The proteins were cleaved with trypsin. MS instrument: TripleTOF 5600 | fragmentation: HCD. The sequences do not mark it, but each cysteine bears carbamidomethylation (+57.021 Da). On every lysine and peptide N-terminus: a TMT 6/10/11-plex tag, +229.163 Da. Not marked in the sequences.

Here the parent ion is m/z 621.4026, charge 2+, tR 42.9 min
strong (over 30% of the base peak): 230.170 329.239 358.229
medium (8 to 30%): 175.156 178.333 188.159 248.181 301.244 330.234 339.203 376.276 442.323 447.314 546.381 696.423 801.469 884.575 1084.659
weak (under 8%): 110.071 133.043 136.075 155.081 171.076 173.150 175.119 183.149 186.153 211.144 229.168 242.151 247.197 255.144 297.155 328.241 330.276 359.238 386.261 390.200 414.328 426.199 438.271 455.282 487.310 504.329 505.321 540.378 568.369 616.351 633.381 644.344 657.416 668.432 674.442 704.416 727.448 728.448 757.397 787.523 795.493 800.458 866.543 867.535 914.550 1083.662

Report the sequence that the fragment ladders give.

The precursor is at m/z 621.4026, its charge is 2+, and its neutral mass is 1240.791 Da.

y-ion ladder, read starting at the C-terminus, from H2O plus a proton (19.018):
y1 376.276: +357.258 = K(+229.16)
y2 447.314: +71.038 = A
y3 546.381: +99.067 = V
y4 674.442: +128.061 = Q
y5 787.523: +113.081 = L/I
y6 884.575: +97.052 = P
Between the last y ion and the whole peptide (MH+): 357.22 = Q with the terminal +229.16

Starting from a proton (1.007), the b series reads from the N-terminus:
b1 358.229: +357.222 = Q with the terminal +229.16
b2 455.282: +97.053 = P
b3 568.369: +113.087 = L/I
b4 696.423: +128.054 = Q
b5 795.493: +99.070 = V
Last b ion to whole peptide (MH+, less water): 428.29 = a mass that would fit A + K(+229.16)

matched_peptide = QPLQVAK; calculated_mass = 1240.791 Da. Note that the steps do not separate L from I.

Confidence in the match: 99%
Fragment ions: intact tag 230.170 | b1 358.229 | y1 376.276 | a1 330.234 | y6 884.575 | y2 447.314 | internal PLQ 339.203 | y3 546.381 | b4 696.423 | y4 674.442 | y5 787.523 | y4-NH3 657.416 | b5 795.493 | b3 568.369 | a4 668.432 | internal PLQV 438.271 | b2 455.282
Likely interfering peptide: VLPAQEK/2 at m/z 621.90, with b2 442.323 | y2 505.321 | y3 633.381 | y4 704.416 | y5 801.469 | y6 914.550